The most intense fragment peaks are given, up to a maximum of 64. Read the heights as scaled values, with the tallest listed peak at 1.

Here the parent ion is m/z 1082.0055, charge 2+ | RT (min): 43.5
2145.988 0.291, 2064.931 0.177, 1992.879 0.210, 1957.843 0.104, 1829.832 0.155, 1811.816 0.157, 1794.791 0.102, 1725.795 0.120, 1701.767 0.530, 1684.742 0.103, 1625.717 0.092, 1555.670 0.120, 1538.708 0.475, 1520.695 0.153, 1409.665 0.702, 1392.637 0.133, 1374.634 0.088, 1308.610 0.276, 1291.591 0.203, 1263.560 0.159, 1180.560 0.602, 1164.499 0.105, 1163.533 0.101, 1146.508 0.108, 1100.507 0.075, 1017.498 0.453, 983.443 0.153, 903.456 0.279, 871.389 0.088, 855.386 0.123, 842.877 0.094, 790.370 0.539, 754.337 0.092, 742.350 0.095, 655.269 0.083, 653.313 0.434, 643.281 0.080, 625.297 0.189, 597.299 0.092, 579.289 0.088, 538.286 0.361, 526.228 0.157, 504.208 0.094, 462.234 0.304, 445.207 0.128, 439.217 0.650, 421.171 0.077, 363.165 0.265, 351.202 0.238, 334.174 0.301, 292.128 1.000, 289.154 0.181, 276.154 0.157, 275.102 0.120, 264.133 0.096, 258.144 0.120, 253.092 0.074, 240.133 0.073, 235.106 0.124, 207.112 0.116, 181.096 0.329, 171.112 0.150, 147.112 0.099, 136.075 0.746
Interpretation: VAYQYETQYNLHDVYEK
Confidence in the match: 0.99
Runners-up: n/a
Modified residues: none
Monoisotopic mass: 2161.9956 Da
Precursor mass error: +0.4 ppm
Intensity explained: 80%
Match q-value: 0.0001
Source protein: Glutamyl-tRNA(Gln) amidotransferase subunit A (gatA, Q9RF07)
Residues: 468-484
Residues whose order the peaks leave open: V1-A2
Fragment matches:
  292.13 int YQ
  136.08 imm Y
  1409.67 y11
  439.22 y3
  1180.56 y9
  790.37 y6
  1701.77 y13
  1538.71 y12
  1017.50 y8
  653.31 y5
  538.29 y4
  462.23 b4
  334.17 b3
  903.46 y7
  1308.61 y10
  363.17 int AYQ
  1992.88 y15
  1291.59 y10-17
  625.30 b5
  1811.82 y14-18
  276.15 y2
  526.23 int AYQY
  1829.83 y14
  983.44 b8
  1520.70 y12-18
  171.11 b2
  1392.64 y11-17
  445.21 b4-17
  235.11 int AY
  855.39 b7
  258.14 y2-18
  207.11 int AY-28
  1146.51 b9
  1684.74 y13-17
  1163.53 y9-17
  147.11 y1
  264.13 int YQ-28
  842.88 y13-17(2+)
  754.34 b6
  1625.72 b13
  597.30 a5
  421.17 int QYE
  253.09 int HD

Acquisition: The sample comes from Staphylococcus aureus. Experimental condition: extract: insoluble protein fraction, trypsin digest. Cleavage enzyme: trypsin. Which instrument? Q Exactive.